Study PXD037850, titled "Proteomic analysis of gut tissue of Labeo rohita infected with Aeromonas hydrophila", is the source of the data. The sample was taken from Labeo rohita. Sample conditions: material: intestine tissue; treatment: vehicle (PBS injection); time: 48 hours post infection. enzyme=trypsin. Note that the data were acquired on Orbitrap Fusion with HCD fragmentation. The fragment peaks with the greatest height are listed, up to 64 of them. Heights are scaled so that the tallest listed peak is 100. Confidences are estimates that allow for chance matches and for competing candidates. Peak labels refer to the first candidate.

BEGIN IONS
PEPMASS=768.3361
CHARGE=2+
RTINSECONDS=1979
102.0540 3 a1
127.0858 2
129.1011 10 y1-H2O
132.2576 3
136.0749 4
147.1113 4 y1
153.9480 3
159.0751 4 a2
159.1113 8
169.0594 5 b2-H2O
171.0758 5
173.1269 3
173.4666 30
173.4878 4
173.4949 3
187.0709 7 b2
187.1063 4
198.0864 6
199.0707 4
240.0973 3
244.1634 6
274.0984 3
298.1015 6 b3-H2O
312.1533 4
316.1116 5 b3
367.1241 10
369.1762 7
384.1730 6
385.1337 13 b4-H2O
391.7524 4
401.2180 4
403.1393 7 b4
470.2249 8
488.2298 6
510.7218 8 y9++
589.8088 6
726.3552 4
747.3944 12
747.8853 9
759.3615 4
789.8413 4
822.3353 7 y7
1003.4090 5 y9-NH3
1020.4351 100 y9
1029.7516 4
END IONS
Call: EGESLPTTNQGC[Carbamidomethyl]DK, 90%
PTMs: carbamidomethylation on C12; Calculated mass: 1534.6570 Da; Share of listed intensity explained: 50%; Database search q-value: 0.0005; Precursor neutral mass: 1534.658 Da; Residues whose order the peaks leave open: E1-G2, P6-T7, T8-D13